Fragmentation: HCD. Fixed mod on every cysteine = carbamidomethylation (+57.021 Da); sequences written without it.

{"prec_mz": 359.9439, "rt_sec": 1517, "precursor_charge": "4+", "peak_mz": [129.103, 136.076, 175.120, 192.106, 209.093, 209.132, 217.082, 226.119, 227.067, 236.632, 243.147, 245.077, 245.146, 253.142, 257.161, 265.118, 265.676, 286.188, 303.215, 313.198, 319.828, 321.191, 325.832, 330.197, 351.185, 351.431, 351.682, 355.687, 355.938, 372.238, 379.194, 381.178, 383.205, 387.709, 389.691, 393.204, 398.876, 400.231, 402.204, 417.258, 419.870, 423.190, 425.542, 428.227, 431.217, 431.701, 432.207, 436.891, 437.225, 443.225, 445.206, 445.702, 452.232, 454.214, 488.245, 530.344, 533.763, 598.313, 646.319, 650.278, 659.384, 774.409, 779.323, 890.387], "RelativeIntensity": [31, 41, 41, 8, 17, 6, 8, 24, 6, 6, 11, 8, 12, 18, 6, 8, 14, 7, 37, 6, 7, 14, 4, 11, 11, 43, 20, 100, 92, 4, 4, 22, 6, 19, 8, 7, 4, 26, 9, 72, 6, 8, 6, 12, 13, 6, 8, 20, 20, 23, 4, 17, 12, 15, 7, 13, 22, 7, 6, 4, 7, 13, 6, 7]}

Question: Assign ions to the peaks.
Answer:
* 175.120 = y1 +R
* 303.215 = y2 +K
* 417.258 = y3 +N
* 209.132 = y3(2+)
* 530.344 = y4 +I
* 265.676 = y4(2+)
* 659.384 = y5 +E
* 330.197 = y5(2+)
* 774.409 = y6 +D
* 387.709 = y6(2+)
* 452.232 = y7(2+) +E
* 533.763 = y8(2+) +Y
* 398.876 = y9(3+) +K
* 436.891 = y10(3+) +N
* 243.147 = b2 +KN
* 389.691 = b6(2+)
* 454.214 = b7(2+) +E
* 286.188 = y2-NH3
* 400.231 = y3-NH3
* 257.161 = y4-NH3(2+)
* 321.191 = y5-H2O(2+)
* 379.194 = y6-NH3(2+)
* 443.225 = y7-H2O(2+)
* 226.119 = b2-NH3
* 646.319 = b5-NH3
* 381.178 = b6-NH3(2+)
* 890.387 = b7-NH3
* 445.206 = b7-H2O(2+)
* 445.702 = b7-NH3(2+)
* 355.687 = precursor-NH3(4+)
* 217.082 = internal-ED-CO
* 227.067 = internal-ED-H2O
* 245.077 = internal-ED
* 136.076 = immonium Y
* 355.938 = precursor-NH3(4+) isotope
* 437.225 = y10(3+) isotope

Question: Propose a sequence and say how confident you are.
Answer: KNKYEDEINKR - 0.99

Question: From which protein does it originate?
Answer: Keratin, type II cytoskeletal 5 (KRT5, P13647), residues 255 to 265 (shared; other genes: 4).

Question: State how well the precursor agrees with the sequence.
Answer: The expected m/z is 359.9428, making the error +3.2 ppm.

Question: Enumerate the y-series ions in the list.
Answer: y1, y2, y3, y4, y5, y6, y7, y8, y9 and y10.